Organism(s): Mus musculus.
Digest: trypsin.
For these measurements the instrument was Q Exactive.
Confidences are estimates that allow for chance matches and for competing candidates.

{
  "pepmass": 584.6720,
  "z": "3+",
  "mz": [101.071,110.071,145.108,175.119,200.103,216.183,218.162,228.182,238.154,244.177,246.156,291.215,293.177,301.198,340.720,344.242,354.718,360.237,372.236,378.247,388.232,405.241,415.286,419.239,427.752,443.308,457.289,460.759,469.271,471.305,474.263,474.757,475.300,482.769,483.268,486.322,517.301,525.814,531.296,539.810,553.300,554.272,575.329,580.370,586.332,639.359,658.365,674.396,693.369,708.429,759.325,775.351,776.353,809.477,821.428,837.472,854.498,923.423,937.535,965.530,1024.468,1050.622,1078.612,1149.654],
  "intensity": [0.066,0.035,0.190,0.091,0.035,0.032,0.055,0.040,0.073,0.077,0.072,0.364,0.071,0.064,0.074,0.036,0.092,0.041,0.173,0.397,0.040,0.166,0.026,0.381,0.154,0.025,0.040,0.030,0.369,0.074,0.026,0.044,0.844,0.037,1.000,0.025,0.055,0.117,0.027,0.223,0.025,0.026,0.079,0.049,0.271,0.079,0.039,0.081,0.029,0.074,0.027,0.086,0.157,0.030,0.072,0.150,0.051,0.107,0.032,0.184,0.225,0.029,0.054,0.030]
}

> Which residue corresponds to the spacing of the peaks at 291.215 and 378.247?
The interval measures 87.032 and matches serine (S), residue mass 87.032.

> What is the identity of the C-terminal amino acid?
K (lysine).

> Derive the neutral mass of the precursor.
1750.994 Da, which is the difference m/z − 1.00728 multiplied by 3.

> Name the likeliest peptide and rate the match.
(itraq4)-YK(itraq4)QEQLAQPSK(itraq4)
Estimated probability: 99%

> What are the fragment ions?
immonium Q (101.071); cleaved tag (145.108); AQ internal (200.103); y3²⁺ (238.154); y1 (291.215); y4-H2O²⁺ (293.177); b3²⁺ (354.718); y2-H2O (360.237); y2 (378.247); b4²⁺ (419.239); y3-H2O (457.289); b5-H2O²⁺ (474.263); b5-NH3²⁺ (474.757); y3 (475.300); b5²⁺ (483.268); b6-NH3²⁺ (531.296); b6²⁺ (539.810); b7²⁺ (575.329); b2 (580.370); y4-NH3 (586.332); b8²⁺ (639.359); K(itraq4)QEQ internal (658.365); y5 (674.396); b3 (708.429); a4 (809.477); b4 (837.472); a5 (937.535); b5 (965.530); a6 (1050.622); b6 (1078.612); b7 (1149.654)

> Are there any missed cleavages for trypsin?
Missed after K2; count 1.

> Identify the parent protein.
Leucine rich repeat containing 37A (Lrrc37a, B1AWG4), residues 640 to 650.

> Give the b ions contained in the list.
b2, b3, b4, b5, b6, b7 and b8.